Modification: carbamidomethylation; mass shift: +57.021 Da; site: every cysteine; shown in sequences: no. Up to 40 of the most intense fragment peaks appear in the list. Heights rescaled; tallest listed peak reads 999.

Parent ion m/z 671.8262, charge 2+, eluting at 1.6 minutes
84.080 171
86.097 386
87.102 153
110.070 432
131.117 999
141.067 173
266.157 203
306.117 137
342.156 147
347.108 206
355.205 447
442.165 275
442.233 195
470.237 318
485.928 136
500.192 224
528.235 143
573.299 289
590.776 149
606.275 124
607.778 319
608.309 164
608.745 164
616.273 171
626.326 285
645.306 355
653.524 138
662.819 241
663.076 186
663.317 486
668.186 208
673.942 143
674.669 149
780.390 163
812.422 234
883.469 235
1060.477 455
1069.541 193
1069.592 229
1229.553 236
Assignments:
| m/z | ion |
|---|---|
| 84.080 | imm. K-17 |
| 86.097 | imm. L/I |
| 110.070 | imm. H |
| 266.157 | y2-18 |
| 355.205 | y3 |
| 442.165 | b4-18 |
| 442.233 | y8(2+) |
| 470.237 | y4 |
| 606.275 | y11-18(2+) |
| 626.326 | y5 |
| 662.819 | precursor-18(2+) |
| 663.317 | precursor-17(2+) |
| 812.422 | y7 |
| 883.469 | y8 |
| 1069.541 | y10 |
| 1229.553 | y11 |
Call: LCADASVRN[+0.9840]AHK [strong]
PTMs: deamidation on N9; Calculated mass: 1341.6459 Da; Mass error: -6.0 ppm; Intensity explained: 44%

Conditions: Cleavage enzyme: trypsin. How were the ions fragmented? By CID.